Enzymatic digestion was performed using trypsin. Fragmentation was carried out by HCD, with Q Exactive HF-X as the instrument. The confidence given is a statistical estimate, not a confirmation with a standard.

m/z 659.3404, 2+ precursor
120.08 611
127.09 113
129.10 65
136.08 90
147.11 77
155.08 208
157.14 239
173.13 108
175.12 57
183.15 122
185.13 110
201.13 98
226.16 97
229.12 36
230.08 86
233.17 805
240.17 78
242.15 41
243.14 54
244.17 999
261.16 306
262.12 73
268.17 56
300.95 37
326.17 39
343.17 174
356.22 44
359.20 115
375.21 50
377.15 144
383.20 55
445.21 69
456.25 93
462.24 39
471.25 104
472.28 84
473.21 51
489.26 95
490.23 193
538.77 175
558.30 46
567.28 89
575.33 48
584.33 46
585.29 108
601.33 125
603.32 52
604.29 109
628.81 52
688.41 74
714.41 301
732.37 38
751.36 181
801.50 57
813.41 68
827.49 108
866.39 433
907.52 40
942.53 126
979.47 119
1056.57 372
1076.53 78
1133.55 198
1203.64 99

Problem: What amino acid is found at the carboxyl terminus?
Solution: That is arginine (R).

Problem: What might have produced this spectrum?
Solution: ALGPIDFDQWR, 99%

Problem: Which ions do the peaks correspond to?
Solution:
| m/z | ion |
|---|---|
| 120.08 | immonium F |
| 157.14 | a2 |
| 175.12 | y1 |
| 185.13 | b2 |
| 242.15 | b3 |
| 268.17 | int LGP |
| 326.17 | int PID |
| 383.20 | int GPID |
| 471.25 | y3-H2O |
| 489.26 | y3 |
| 538.77 | y8^2 |
| 567.28 | y9^2 |
| 604.29 | y4 |
| 751.36 | y5 |
| 866.39 | y6 |
| 979.47 | y7 |
| 1076.53 | y8 |
| 1133.55 | y9 |
Probable co-eluting peptide: IFNDILEIDPK, 2+, precursor 658.87. Ions: y1 147.11, y2 244.17, b2 261.16, y3 359.20, b3 375.21, y4 472.28, b4 490.23, y5 601.33, b5 603.32, y6 714.41, y7 827.49, y8 942.53, y9 1056.57, y10 1203.64